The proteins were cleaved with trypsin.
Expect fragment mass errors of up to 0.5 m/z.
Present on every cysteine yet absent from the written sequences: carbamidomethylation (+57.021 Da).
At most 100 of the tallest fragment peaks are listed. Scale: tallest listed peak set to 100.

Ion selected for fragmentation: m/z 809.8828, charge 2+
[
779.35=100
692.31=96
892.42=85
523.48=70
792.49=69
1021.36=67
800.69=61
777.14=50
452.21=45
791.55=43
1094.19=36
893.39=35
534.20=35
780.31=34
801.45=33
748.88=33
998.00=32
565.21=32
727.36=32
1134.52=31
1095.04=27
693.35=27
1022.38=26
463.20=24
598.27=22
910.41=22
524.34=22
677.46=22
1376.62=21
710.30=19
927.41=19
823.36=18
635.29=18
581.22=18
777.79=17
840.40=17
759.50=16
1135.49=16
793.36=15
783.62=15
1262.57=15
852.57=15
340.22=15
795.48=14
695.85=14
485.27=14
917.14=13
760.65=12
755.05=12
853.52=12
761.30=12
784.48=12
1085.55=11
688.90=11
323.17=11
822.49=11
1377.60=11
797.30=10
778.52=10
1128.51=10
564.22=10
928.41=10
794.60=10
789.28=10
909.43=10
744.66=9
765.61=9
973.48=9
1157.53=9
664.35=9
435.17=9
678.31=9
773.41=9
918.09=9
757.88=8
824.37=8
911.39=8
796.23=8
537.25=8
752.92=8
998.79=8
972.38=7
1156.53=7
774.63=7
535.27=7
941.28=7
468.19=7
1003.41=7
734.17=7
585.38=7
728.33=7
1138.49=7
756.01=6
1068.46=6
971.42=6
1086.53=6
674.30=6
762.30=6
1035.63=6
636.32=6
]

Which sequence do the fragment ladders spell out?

The neutral mass is 1617.751 Da for the 2+ precursor at m/z 809.8828.

y ladder (C-terminus first), start = water + proton (19.018):
y 463.20: +444.18 = an unread stretch
y 534.20: +71.00 = A
y 635.29: +101.09 = T
y 692.31: +57.02 = G
y 779.35: +87.04 = S
y 892.42: +113.07 = L/I
y 1021.36: +128.94 = E
y 1134.52: +113.16 = L/I
y 1262.57: +128.05 = K/Q
y 1376.62: +114.05 = N
From the last y ion up to MH+: 242.14 = a gap, perhaps E + L/I, or K/Q + N

We read the b series from the N-terminus, starting from a proton (1.007):
b 485.27: +484.26 = an unread stretch
b 598.27: +113.00 = L/I
b 727.36: +129.09 = E
b 840.40: +113.04 = L/I
b 927.41: +87.01 = S
b 1085.55: +158.14 = a gap, perhaps A + S, or G + T
b 1156.53: +70.98 = A
End of the b ladder to MH+ - H2O: 444.22 = an unread stretch

Together the steps give [242.14 Da]N(K/Q)LELSGTA[444.18 Da], with each open stretch written as its mass. Any L could be I.

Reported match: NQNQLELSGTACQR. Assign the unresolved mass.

242.14 Da is NQ, whose residues add up to 242.102.
444.18 Da is C[Carbamidomethyl]QR, whose residues add up to 444.190.
Its calculated mass is 1617.753 Da, and the precursor gives 1617.751.

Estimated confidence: near certain, 99%
Matched peaks: {"y3": 463.20, "b4-NH3": 468.19, "b4": 485.27, "y4": 534.20, "y4 iso1": 535.27, "b5-NH3": 581.22, "b5": 598.27, "y5": 635.29, "y5 iso1": 636.32, "y6-H2O": 674.30, "y12++": 688.90, "y6": 692.31, "y6 iso1": 693.35, "b6-NH3": 710.30, "b6": 727.36, "b6 iso1": 728.33, "y13++": 752.92, "y7-H2O": 761.30, "y7": 779.35, "y7 iso1": 780.31, "prec-H2O++": 800.69, "b7-H2O": 822.49, "b7-NH3": 823.36, "b7-NH3 iso1": 824.37, "b7": 840.40, "y8": 892.42, "y8 iso1": 893.39, "b8-H2O": 909.43, "b8-NH3": 910.41, "b8-NH3 iso1": 911.39, "b8": 927.41, "b8 iso1": 928.41, "y9-H2O": 1003.41, "y9": 1021.36, "y9 iso1": 1022.38, "b10-NH3": 1068.46, "b10": 1085.55, "b10 iso1": 1086.53, "a11": 1128.51, "y10": 1134.52, "y10 iso1": 1135.49, "b11-H2O": 1138.49, "b11": 1156.53, "y11": 1262.57, "y12": 1376.62, "y12 iso1": 1377.60}